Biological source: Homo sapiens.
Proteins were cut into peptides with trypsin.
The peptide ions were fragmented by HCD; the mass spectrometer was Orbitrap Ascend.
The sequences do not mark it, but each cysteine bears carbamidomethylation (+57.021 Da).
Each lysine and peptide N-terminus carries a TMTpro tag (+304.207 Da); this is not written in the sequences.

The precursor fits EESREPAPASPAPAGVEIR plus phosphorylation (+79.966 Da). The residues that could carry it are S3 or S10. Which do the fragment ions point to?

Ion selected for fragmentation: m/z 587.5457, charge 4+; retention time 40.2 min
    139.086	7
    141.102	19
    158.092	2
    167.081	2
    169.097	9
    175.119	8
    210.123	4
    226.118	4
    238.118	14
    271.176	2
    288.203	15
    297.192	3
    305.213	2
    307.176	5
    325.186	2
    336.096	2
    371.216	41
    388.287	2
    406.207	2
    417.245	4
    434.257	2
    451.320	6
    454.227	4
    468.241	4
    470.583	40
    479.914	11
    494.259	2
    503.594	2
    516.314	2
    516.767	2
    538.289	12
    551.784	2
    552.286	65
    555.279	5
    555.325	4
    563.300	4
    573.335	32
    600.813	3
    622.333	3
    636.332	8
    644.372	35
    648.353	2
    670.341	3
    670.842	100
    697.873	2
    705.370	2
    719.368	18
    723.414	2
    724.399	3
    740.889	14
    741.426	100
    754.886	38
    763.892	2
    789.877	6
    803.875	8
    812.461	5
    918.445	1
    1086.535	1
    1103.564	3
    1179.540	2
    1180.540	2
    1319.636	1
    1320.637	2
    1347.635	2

Agreement with b5²⁺ at 468.241, b7²⁺ at 552.286 and b9²⁺ at 636.332 is found for S10 but not for S3. Result: site S10, EESREPAPAS[+79.9663]PAPAGVEIR.

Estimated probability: 0.99
Assignments:
| m/z | ion |
|---|---|
| 141.10 | internal PA-CO |
| 158.09 | y1-NH3 |
| 169.10 | internal PA |
| 175.12 | y1 |
| 226.12 | internal PAG |
| 271.18 | y2-NH3 |
| 288.20 | y2 |
| 305.21 | whole tag |
| 325.19 | internal PAGV |
| 336.10 | internal PAS[+79.9663] |
| 371.22 | y7²⁺ |
| 417.25 | y3 |
| 434.26 | b1 |
| 454.23 | internal PAGVE |
| 468.24 | b5²⁺ |
| 516.31 | y4 |
| 516.77 | b6²⁺ |
| 552.29 | b7²⁺ |
| 555.33 | y5-H2O |
| 563.30 | b2 |
| 573.34 | y5 |
| 600.81 | b8²⁺ |
| 622.33 | a3 |
| 636.33 | b9²⁺ |
| 644.37 | y6 |
| 670.84 | b10-H3PO4²⁺ |
| 719.37 | b11-H3PO4²⁺ |
| 723.41 | y7-H2O |
| 724.40 | y7-NH3 |
| 741.43 | y7 |
| 754.89 | b12-H3PO4²⁺ |
| 803.88 | b12²⁺ |
| 812.46 | y8 |
| 918.45 | b5-NH3 |
| 1086.54 | b7-NH3 |
| 1103.56 | b7 |